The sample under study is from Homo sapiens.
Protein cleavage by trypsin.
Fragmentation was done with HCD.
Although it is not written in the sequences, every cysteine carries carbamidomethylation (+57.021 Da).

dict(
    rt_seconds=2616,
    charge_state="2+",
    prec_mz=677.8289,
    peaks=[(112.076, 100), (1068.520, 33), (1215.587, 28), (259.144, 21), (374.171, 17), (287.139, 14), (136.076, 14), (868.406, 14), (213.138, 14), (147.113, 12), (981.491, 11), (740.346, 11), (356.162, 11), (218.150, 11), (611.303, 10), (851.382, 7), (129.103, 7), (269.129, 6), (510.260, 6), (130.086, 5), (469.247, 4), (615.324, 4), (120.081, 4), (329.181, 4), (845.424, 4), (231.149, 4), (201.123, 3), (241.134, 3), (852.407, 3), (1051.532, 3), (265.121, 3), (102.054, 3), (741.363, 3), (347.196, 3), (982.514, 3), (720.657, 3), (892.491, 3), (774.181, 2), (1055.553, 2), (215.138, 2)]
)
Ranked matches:
- [+42.0106]-PFSLQETYEAK	99%
Chemical formula: C62H91N13O21
Theoretical neutral mass: 1353.6452 Da
Precursor mass error: -1.5 ppm
Precursor neutral mass: 1353.643 Da
Peak identities: [(102.054, "imm(E)"), (112.076, "a1"), (120.081, "imm(F)"), (129.103, "y1-H2O"), (130.086, "y1-NH3"), (136.076, "imm(Y)"), (147.113, "y1"), (201.123, "y2-NH3"), (218.150, "y2"), (259.144, "a2"), (265.121, "int(TY)"), (269.129, "b2-H2O"), (287.139, "b2"), (329.181, "y3-H2O"), (347.196, "y3"), (356.162, "b3-H2O"), (374.171, "b3"), (469.247, "b4-H2O"), (510.260, "y4"), (611.303, "y5"), (740.346, "y6"), (851.382, "y7-NH3"), (868.406, "y7"), (981.491, "y8"), (1068.520, "y9"), (1215.587, "y10")]